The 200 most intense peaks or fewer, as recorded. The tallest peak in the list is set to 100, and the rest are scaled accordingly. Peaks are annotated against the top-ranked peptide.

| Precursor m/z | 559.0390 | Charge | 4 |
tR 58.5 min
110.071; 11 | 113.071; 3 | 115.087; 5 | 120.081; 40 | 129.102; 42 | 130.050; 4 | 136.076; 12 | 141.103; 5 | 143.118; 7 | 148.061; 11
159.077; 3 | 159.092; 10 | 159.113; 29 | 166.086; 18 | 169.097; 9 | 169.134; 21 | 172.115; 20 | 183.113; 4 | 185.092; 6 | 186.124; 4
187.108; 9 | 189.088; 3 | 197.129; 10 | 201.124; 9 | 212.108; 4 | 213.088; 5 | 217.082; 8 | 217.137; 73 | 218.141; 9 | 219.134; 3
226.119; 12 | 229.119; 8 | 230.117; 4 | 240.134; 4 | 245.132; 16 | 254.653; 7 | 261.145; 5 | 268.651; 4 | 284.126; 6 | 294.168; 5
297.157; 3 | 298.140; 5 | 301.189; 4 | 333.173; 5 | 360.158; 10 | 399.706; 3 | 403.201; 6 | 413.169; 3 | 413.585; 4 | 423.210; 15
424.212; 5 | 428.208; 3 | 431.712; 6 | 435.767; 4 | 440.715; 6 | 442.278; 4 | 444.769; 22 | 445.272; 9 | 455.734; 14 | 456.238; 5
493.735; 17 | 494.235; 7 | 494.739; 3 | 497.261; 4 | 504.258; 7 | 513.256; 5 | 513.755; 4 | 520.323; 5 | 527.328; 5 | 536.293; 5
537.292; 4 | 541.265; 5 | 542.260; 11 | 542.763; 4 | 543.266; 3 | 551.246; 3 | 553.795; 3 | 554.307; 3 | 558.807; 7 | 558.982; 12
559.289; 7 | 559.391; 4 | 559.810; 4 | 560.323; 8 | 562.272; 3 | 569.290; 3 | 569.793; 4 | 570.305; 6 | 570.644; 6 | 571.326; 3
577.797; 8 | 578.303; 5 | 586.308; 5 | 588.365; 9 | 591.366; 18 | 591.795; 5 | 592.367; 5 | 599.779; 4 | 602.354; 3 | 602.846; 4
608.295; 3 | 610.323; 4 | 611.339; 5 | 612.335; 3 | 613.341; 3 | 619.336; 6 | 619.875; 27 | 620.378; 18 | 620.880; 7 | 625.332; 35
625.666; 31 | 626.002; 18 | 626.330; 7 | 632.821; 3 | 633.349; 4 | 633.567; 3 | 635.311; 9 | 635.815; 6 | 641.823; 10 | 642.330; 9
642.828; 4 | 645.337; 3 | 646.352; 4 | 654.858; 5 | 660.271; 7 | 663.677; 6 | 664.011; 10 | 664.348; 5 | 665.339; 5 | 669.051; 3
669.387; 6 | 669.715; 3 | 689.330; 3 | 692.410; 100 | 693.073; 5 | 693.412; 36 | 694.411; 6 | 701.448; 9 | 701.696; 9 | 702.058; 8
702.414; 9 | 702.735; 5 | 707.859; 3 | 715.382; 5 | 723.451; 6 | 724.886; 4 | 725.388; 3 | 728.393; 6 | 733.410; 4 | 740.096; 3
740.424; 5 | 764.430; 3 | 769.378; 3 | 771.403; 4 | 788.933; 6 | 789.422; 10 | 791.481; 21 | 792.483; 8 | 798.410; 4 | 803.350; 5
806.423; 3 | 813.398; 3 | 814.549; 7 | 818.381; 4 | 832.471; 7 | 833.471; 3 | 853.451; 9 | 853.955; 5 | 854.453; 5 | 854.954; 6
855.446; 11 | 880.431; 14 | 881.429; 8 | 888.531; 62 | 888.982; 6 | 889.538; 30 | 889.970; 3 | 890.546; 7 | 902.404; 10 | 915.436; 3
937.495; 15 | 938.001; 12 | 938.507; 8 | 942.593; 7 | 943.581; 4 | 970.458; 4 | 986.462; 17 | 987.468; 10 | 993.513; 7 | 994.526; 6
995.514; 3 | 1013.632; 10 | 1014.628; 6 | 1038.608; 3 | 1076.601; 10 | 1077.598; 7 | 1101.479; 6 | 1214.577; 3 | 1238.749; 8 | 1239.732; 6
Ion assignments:
mz,ion
120.081,Imm-F
141.103,int(PA-CO)
166.086,y1
169.097,int(PA)
169.134,int(PV-CO)
183.113,int(VT-H2O)
185.092,int(DP-CO)
186.124,int(KG)
197.129,int(PV)
201.124,int(VT)
213.088,int(DP)
217.137,a2
218.141,a2 M+1
229.119,int(LD)
245.132,b2
284.126,int(DPA)
298.140,int(PAE)
360.158,b3
413.169,int(DPAE)
435.767,y8-H2O++
444.769,y8++
445.272,y8++ M+1
520.323,y4
541.265,int(PAEKD)
591.366,y5
592.367,y5 M+1
602.846,y11++
625.332,y17+++
625.666,y17+++ M+1
626.002,y17+++ M+2
663.677,y18+++
664.011,y18+++ M+1
664.348,y18+++ M+2
692.410,y6
693.412,y6 M+1
694.411,y6 M+2
724.886,y13++
725.388,y13++ M+1
788.933,y14++
791.481,y7
792.483,y7 M+1
853.451,y15++
853.955,y15++ M+1
854.453,y15++ M+2
854.954,y15++ M+3
888.531,y8
888.982,y16++
889.538,y8 M+1
890.546,y8 M+2
937.495,y17++
938.001,y17++ M+1
938.507,y17++ M+2
1076.601,y10
1077.598,y10 M+1
1214.577,b11
Peptide call: MLDPAEKDEKGMPVTARVVF
Confidence in the match: 0.99
PTMs: none | Formula: C98H161N25O30S2 | Calculated mass: 2232.1283 Da | Share of listed intensity explained: 46% | Bonds covered: 15 of 19 | Source protein: Peroxiredoxin-6 (PRDX6, P30041) | Position in protein: 116-135 | Organism: Homo sapiens | Observed mass: 2232.127 Da
Likely co-fragmented peptide: RHEIEGTGLPQAQLLWRKV, charge 4, m/z 558.57; its peaks: b2 294.168, b3 423.210, b4 536.293, y4 588.365, b5 665.339, y5 701.448, b8 880.431, y7 942.593, b9 993.513, y8 1013.632

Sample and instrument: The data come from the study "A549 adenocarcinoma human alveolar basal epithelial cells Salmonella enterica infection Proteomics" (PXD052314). Organisms in this study: Escherichia coli and Homo sapiens. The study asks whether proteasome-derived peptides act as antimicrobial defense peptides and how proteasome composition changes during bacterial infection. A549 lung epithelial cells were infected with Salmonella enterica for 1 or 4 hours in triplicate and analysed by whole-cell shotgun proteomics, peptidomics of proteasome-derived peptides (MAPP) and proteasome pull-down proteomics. The sample: strain: A549; material: cells. The spectra come from peptides that were not subjected to protease digestion. Mass spectrometer Orbitrap Exploris 480, fragmentation HCD.